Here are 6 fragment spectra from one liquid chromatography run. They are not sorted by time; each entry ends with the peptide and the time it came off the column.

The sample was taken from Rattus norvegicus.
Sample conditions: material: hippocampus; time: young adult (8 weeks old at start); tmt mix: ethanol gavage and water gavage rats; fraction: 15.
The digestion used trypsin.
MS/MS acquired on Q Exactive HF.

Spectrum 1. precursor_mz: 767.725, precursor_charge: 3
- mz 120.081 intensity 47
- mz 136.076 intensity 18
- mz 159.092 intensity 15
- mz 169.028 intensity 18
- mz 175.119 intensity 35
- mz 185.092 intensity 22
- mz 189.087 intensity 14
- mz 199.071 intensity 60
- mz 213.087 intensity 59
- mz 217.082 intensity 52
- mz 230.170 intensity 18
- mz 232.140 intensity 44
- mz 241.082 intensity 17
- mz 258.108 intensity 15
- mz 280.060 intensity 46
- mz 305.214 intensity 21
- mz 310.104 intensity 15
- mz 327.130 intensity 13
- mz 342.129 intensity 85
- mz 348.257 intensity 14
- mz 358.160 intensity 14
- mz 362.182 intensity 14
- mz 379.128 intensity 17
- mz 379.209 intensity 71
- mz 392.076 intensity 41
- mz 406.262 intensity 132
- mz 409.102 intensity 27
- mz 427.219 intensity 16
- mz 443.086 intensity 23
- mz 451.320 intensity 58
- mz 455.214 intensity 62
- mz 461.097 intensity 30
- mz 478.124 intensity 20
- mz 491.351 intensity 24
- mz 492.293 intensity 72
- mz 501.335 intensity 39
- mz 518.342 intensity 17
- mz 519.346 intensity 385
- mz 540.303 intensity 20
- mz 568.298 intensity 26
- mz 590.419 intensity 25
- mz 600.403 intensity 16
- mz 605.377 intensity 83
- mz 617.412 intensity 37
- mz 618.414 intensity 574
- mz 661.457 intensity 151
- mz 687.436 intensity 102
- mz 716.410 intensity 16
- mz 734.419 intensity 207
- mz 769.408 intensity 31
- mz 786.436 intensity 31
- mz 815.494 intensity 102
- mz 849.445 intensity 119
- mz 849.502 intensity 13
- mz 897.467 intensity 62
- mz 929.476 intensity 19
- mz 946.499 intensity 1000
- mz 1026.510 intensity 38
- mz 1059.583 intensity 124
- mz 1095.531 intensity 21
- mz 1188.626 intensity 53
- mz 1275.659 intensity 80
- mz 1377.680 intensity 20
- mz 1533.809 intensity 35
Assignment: [+304.2071]-TIVC[+47.9847]QESELPDELLFGR
Reliability: 90%
Peaks accounted for: 946.50 [y8], 618.41 [b3], 519.35 [b2], 734.42 [y6], 406.26 [b1], 1059.58 [y9], 849.45 [y7], 342.13 [internal PDE], 605.38 [y5], 1275.66 [y11], 492.29 [y4], 379.21 [y3], 897.47 [b5], 455.21 [internal ELPD], 199.07 [internal ES-H2O], 213.09 [internal PD], 1188.63 [y10], 217.08 [internal ES], 120.08 [F immonium], 280.06 [internal C[+47.9847]Q], 232.14 [y2], 501.34 [b2-H2O], 1026.51 [b6], 175.12 [y1], 769.41 [b4], 409.10 [internal C[+47.9847]QE], 568.30 [internal PDELL], 590.42 [a3], 491.35 [a2], 185.09 [internal PD-CO], 305.21 [whole tag], 1095.53 [b7-H2O], 929.48 [y8-NH3], 379.13 [internal VC[+47.9847]Q], 716.41 [y6-H2O], 600.40 [b3-H2O], 427.22 [internal SELP], 258.11 [internal QE], 189.09 [internal ES-CO], 362.18 [y3-NH3], 358.16 [internal DEL]
Eluted at 105.2 min

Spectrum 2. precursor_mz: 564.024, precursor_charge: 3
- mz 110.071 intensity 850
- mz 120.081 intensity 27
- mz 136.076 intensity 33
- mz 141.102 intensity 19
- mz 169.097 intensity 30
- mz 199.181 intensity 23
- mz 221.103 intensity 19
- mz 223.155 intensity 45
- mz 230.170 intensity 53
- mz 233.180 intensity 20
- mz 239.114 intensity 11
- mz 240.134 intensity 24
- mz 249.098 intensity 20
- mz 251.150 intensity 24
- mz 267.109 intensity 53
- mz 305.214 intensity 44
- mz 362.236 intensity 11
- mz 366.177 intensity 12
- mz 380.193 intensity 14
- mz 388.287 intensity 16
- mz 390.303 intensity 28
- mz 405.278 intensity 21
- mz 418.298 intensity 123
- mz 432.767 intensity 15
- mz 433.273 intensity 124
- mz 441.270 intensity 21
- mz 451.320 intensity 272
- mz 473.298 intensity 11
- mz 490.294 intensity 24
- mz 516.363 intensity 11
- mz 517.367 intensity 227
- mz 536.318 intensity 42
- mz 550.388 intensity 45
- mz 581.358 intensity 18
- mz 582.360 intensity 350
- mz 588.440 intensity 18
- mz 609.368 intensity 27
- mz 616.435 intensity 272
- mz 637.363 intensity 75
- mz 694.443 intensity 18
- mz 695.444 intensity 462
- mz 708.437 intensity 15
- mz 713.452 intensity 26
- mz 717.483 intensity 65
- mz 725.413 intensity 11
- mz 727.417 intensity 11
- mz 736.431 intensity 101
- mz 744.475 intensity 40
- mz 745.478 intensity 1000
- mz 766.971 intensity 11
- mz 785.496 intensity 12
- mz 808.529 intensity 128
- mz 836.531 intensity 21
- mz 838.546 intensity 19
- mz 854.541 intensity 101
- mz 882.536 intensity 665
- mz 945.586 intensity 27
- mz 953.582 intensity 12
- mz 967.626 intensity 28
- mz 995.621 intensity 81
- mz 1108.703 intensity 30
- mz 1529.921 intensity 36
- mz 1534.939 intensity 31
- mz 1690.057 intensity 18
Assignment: [+304.2071]-IVVEHIIMK[+304.2071]
Reliability: 99%
Peaks accounted for: 745.48 [b4], 110.07 [H immonium], 882.54 [b5], 695.44 [y3], 582.36 [y2], 451.32 [y1], 616.44 [b3], 517.37 [b2], 808.53 [y4], 418.30 [b1], 854.54 [a5], 995.62 [b6], 717.48 [a4], 267.11 [internal EH], 223.16 [internal HI-CO], 305.21 [whole tag], 1108.70 [b7], 390.30 [a1], 967.63 [a6], 945.59 [y5], 251.15 [internal HI], 249.10 [internal EH-H2O], 1690.06 [prec], 588.44 [a3], 432.77 [b5-H2O 2+], 380.19 [internal EHI], 366.18 [internal VEH], 473.30 [y5 2+], 239.11 [internal EH-CO]
Eluted at 68.2 min

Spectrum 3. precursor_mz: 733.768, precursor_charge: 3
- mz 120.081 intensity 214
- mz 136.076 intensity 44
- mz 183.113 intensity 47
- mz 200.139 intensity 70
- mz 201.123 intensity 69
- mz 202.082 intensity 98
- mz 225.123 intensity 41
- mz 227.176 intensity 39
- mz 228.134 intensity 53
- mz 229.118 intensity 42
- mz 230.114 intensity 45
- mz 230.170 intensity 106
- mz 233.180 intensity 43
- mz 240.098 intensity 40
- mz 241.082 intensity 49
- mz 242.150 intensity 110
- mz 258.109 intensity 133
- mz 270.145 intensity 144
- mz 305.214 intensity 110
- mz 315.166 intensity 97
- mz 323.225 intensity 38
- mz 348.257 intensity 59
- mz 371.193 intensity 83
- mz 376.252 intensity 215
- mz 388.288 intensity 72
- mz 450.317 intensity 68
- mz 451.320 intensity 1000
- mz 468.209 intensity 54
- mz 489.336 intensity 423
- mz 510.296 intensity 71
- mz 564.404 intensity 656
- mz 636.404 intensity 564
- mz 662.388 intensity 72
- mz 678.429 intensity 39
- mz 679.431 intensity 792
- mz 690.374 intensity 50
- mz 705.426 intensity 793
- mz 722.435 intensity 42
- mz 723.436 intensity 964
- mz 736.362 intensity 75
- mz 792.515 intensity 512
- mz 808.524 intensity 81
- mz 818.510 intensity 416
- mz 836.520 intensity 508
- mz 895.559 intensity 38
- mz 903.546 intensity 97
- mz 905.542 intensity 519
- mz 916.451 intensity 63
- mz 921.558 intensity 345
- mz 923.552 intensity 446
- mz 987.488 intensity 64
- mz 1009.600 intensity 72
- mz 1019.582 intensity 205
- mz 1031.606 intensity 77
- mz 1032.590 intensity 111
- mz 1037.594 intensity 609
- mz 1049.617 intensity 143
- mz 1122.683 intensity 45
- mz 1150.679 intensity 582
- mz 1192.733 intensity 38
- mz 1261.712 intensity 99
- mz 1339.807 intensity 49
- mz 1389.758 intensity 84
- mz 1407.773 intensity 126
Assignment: [+304.2071]-AIFSLSNLQELDLK[+304.2071]
Reliability: 99%
Peaks accounted for: 451.32 [y1], 723.44 [b4], 705.43 [b4-H2O], 679.43 [y3], 564.40 [y2], 1037.59 [b7], 1150.68 [b8], 636.40 [b3], 905.54 [b6-H2O], 792.52 [y4], 836.52 [b5], 923.55 [b6], 489.34 [b2], 818.51 [b5-H2O], 921.56 [y5], 376.25 [b1], 120.08 [F immonium], 1019.58 [b7-H2O], 1049.62 [y6], 258.11 [internal QE], 1407.77 [b10], 1032.59 [y6-NH3], 242.15 [internal LQ], 305.21 [whole tag], 1261.71 [b9-NH3], 202.08 [internal SN], 315.17 [internal LSN], 903.55 [y5-H2O], 1389.76 [b10-H2O], 371.19 [internal LQE], 808.52 [a5], 1031.61 [y6-H2O], 1009.60 [a7], 200.14 [internal NL-CO], 201.12 [internal SL], 348.26 [a1], 228.13 [internal NL], 183.11 [internal SL-H2O], 230.11 [internal QE-CO], 1122.68 [a8], 229.12 [internal LD], 240.10 [internal QE-H2O], 895.56 [a6]
Eluted at 98.6 min

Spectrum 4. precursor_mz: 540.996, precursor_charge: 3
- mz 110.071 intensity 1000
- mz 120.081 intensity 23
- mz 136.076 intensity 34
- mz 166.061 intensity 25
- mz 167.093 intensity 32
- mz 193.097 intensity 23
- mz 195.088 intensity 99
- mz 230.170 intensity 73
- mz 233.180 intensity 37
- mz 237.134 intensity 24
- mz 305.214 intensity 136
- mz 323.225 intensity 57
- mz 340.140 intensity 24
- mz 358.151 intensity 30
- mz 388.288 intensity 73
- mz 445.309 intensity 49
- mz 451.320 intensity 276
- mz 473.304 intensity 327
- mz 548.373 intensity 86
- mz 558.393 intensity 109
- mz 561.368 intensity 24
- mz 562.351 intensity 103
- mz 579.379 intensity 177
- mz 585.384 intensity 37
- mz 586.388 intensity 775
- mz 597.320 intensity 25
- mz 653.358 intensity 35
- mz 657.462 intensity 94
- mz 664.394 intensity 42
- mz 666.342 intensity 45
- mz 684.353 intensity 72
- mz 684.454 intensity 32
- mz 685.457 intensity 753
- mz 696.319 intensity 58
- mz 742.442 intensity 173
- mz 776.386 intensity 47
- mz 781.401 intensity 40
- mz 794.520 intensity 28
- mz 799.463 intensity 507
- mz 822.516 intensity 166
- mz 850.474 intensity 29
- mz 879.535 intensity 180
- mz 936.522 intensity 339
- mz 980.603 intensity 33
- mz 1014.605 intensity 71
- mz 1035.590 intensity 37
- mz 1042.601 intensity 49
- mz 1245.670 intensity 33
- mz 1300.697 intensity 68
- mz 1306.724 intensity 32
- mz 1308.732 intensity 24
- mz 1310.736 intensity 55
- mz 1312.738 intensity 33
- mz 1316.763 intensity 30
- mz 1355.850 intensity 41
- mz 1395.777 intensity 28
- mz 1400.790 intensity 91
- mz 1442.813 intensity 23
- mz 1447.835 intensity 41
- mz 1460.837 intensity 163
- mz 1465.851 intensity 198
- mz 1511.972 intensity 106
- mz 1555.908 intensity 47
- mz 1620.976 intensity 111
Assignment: [+304.2071]-PALVHGYQK[+304.2071]
Reliability: 99%
Peaks accounted for: 110.07 [H immonium], 586.39 [b3], 685.46 [b4], 799.46 [y4], 936.52 [y5], 473.30 [b2], 451.32 [y1], 879.54 [b6], 579.38 [y2], 742.44 [y3], 822.52 [b5], 305.21 [whole tag], 1620.98 [prec], 558.39 [a3], 562.35 [y2-NH3], 195.09 [internal HG], 657.46 [a4], 1014.61 [a7], 445.31 [a2], 1042.60 [b7], 1035.59 [y6], 136.08 [Y immonium], 167.09 [internal HG-CO], 358.15 [internal HGY], 794.52 [a5], 237.13 [internal VH], 561.37 [y2-H2O]
Eluted at 41.8 min

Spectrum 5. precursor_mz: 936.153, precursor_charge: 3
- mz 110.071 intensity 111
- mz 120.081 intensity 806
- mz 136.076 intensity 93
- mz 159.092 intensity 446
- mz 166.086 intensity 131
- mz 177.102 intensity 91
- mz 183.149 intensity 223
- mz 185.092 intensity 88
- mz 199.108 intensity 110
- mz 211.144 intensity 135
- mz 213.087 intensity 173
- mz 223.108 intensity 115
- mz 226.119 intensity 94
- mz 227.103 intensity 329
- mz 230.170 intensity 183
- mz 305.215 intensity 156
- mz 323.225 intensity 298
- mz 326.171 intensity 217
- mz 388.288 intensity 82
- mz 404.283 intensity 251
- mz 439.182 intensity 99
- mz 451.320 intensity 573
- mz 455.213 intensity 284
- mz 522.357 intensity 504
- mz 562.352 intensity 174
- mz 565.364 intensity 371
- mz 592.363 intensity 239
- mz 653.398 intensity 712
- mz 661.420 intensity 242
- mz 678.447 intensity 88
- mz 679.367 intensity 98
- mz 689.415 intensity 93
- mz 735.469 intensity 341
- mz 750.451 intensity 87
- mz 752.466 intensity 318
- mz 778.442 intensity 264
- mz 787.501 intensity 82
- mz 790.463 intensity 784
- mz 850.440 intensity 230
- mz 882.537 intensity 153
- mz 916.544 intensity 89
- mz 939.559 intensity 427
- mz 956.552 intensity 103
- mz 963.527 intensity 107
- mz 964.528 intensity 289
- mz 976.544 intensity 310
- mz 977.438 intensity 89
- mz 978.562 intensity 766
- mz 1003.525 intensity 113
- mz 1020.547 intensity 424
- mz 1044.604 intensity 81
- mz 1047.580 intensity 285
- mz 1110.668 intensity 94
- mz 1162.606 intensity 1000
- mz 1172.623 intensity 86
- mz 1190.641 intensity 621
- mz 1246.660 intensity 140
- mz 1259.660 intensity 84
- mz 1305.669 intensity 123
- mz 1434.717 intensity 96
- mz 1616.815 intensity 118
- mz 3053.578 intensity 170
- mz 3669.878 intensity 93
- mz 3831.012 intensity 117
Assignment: [+304.2071]-VGTVEWADPIEDPDPEVMAK[+304.2071]
Reliability: 99%
Peaks accounted for: 1162.61 [b8], 790.46 [b5], 978.56 [y6], 653.40 [y3], 1190.64 [y8], 451.32 [y1], 522.36 [y2], 159.09 [W immonium], 227.10 [internal PE], 752.47 [y4], 976.54 [b6], 1047.58 [b7], 455.21 [internal DPIE], 404.28 [b1], 661.42 [b4], 183.15 [internal PI-CO], 326.17 [internal DPI], 562.35 [b3], 213.09 [internal DP], 305.22 [whole tag], 211.14 [internal PI], 1305.67 [y9], 1616.82 [b12], 199.11 [internal PE-CO], 439.18 [internal PDPE], 1434.72 [y10], 185.09 [internal DP-CO], 1172.62 [y8-H2O], 1259.66 [b9]
Eluted at 90.4 min

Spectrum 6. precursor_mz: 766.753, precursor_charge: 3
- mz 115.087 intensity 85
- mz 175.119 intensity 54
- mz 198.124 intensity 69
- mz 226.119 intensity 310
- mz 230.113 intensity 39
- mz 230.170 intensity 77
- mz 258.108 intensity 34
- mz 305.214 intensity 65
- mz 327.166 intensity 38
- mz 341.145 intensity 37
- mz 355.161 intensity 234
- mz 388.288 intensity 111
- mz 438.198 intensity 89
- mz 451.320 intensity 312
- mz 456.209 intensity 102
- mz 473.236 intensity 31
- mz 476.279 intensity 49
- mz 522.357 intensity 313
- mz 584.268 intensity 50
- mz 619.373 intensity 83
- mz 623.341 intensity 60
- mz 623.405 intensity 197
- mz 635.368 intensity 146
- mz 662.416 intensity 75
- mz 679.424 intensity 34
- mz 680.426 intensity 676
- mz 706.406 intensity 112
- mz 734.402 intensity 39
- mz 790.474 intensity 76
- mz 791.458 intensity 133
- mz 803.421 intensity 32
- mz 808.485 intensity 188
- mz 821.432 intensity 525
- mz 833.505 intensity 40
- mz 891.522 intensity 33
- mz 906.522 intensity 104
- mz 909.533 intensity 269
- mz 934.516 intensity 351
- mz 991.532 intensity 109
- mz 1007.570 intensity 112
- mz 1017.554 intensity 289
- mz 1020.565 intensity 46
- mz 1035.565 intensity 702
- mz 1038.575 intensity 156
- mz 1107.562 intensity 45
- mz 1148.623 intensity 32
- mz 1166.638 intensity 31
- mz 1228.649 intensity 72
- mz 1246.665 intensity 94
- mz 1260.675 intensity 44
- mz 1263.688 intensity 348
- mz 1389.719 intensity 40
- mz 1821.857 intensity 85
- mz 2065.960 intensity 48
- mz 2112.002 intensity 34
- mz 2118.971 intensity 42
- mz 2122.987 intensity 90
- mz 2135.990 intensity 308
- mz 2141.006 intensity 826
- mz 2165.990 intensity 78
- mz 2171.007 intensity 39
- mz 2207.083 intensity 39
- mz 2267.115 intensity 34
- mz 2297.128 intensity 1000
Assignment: SDK[+304.2071]ADLTPQETQGTAK[+304.2071]
Reliability: 99%
Peaks accounted for: 1035.57 [b7], 680.43 [y4], 821.43 [b5], 934.52 [b6], 1263.69 [y9], 522.36 [y2], 451.32 [y1], 226.12 [internal PQ], 1017.55 [b7-H2O], 909.53 [y6], 355.16 [internal PQE], 623.41 [y3], 808.49 [y5], 1038.58 [y7], 635.37 [b3], 791.46 [y5-NH3], 706.41 [b4], 1007.57 [a7], 906.52 [a6], 456.21 [internal TPQE], 1246.67 [y9-NH3], 619.37 [internal DK[+304.2071]A], 790.47 [y5-H2O], 662.42 [y4-H2O], 198.12 [internal PQ-CO], 305.21 [whole tag], 623.34 [y9-H2O 2+], 584.27 [internal PQETQ], 1020.57 [y7-H2O], 1260.68 [b9], 1389.72 [b10], 734.40 [internal DK[+304.2071]AD], 230.11 [internal TQ], 327.17 [internal TPQ], 258.11 [internal QE], 891.52 [y6-H2O], 803.42 [b5-H2O], 1148.62 [y8-H2O], 1166.64 [y8]
Eluted at 36.2 min